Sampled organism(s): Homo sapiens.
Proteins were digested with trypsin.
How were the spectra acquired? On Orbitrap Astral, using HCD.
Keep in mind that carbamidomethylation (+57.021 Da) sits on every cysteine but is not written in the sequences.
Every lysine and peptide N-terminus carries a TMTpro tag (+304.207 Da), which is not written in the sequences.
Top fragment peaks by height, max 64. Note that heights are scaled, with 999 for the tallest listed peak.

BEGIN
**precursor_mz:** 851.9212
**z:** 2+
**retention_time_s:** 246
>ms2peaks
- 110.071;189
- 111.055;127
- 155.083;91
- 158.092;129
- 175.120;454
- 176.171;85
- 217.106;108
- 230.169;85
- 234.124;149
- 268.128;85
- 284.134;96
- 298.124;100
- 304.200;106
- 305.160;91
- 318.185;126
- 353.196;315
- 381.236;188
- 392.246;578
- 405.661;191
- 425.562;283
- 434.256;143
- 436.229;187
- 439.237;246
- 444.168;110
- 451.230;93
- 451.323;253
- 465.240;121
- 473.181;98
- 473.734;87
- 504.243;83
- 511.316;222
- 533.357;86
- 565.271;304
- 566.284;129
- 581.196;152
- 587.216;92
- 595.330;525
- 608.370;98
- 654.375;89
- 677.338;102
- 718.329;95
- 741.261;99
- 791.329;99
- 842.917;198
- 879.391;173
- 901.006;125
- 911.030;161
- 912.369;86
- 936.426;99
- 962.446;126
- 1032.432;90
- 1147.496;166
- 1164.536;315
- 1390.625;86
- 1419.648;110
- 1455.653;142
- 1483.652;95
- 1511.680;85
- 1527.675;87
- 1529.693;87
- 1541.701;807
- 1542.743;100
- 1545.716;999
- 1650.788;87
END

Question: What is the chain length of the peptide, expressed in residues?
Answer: 12 residues long.

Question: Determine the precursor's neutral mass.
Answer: Neutral mass = 2 × (m/z − 1.00728) = 1701.828 Da.

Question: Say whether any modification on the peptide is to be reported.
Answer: Negative.

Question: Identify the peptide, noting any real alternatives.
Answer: {"SFPSTANEENFR": "99%"}

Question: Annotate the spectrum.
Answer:
y1-NH3: 158.092
y1: 175.120
y2-NH3: 305.160
b1: 392.246
y3: 436.229
int(ANEE): 444.168
a2: 511.316
y4: 565.271
a3: 608.370
y6-NH3: 791.329
precursor-H2O^2: 842.917
y7: 879.391
y10-NH3: 1147.496
y10: 1164.536
b11-NH3: 1511.680

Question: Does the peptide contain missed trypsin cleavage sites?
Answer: Count: 0.

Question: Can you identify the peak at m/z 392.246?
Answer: m/z: 392.246 | Ion: b1 | Description: the first residue (S), charge 1+